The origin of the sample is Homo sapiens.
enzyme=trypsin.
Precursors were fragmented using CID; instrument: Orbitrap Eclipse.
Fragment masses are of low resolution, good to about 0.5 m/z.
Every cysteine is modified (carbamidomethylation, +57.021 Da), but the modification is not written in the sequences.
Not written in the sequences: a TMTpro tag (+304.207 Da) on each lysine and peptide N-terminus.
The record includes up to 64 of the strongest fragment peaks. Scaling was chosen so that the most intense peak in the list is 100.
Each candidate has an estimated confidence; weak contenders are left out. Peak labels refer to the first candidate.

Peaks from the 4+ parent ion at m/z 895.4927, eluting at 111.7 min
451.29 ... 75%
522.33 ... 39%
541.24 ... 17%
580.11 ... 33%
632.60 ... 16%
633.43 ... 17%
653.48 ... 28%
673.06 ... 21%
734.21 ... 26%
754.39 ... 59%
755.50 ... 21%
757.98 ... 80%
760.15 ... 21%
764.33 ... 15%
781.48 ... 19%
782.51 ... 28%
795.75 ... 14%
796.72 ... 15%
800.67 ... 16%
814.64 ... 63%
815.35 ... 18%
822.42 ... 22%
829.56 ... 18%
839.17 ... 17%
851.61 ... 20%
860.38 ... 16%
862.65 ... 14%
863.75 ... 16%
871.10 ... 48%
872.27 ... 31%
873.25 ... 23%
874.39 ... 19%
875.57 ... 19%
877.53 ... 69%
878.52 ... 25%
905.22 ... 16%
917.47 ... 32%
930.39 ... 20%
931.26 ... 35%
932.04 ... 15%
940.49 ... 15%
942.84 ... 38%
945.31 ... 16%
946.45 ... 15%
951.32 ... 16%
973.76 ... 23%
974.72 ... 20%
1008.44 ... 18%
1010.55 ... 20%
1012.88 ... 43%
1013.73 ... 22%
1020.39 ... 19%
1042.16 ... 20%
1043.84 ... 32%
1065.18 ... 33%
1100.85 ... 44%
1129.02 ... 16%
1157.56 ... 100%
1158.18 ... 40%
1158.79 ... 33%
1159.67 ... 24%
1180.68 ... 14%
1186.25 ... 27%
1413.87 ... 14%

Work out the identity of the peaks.
451.29: y1; 522.33: y2; 653.48: y3; 782.51: y4; 1010.55: y6; 633.43: y9++; 829.56: b5; 673.06: b10++; 757.98: b12++; 814.64: b13++; 871.10: b14++; 951.32: b15++; 1065.18: b17++; 1100.85: b18++; 1157.56: b19++

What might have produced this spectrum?
LGRPTLSSEVGIIICDIANPASLDEMAK 99%

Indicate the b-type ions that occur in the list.
b5, b10, b12, b13, b14, b15, b17, b18 and b19.

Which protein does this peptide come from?
Saccharopine dehydrogenase-like oxidoreductase (SCCPDH, Q8NBX0), residues 63 to 90.

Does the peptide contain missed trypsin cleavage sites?
Zero missed sites.